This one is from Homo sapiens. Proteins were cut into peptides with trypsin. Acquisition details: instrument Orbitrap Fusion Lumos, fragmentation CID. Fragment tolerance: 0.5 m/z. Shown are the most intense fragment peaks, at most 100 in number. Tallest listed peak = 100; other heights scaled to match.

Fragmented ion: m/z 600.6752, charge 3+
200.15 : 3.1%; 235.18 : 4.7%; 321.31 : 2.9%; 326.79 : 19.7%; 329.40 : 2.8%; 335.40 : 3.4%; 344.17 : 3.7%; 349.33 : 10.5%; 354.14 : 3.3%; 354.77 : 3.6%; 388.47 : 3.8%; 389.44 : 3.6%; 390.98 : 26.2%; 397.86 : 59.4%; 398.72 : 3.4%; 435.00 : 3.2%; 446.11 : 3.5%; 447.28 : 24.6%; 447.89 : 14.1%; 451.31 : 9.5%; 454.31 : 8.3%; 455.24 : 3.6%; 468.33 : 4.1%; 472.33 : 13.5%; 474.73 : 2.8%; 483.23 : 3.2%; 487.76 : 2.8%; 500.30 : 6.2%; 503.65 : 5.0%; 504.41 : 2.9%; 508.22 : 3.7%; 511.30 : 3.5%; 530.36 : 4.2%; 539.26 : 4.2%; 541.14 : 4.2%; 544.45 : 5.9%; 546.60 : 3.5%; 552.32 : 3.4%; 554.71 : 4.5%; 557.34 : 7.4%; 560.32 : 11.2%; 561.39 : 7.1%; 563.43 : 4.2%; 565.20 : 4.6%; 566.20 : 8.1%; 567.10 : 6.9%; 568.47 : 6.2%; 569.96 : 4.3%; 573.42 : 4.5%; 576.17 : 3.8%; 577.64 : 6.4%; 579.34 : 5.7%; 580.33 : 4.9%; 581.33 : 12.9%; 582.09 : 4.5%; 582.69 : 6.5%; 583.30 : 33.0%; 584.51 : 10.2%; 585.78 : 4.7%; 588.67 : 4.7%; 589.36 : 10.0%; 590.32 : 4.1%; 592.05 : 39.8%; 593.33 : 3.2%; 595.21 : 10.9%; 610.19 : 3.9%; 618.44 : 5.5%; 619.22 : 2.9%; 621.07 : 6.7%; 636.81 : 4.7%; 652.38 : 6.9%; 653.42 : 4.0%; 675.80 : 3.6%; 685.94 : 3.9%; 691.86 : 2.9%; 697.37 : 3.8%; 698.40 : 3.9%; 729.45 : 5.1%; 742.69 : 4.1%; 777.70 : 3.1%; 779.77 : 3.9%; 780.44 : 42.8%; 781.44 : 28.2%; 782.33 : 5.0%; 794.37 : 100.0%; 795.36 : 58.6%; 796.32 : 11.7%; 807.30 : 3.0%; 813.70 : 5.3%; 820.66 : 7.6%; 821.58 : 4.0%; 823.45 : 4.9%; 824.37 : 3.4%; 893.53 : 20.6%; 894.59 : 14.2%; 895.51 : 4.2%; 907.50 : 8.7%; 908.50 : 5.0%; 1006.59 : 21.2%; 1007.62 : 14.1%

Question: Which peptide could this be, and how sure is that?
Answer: (tmtpro)-YIAQLLPHNEAAR (0.99)

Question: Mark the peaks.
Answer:
326.79 → b_3^2
349.33 → y_6^2
397.86 → y_7^2
447.28 → b_5^2
454.31 → y_8^2
468.33 → b_1
560.32 → y_5
581.33 → b_2
652.38 → b_3
697.37 → y_6
780.44 → b_4
794.37 → y_7
795.36 → y_7 13C
893.53 → b_5
894.59 → b_5 13C
907.50 → y_8
908.50 → y_8 13C
1006.59 → b_6
1007.62 → b_6 13C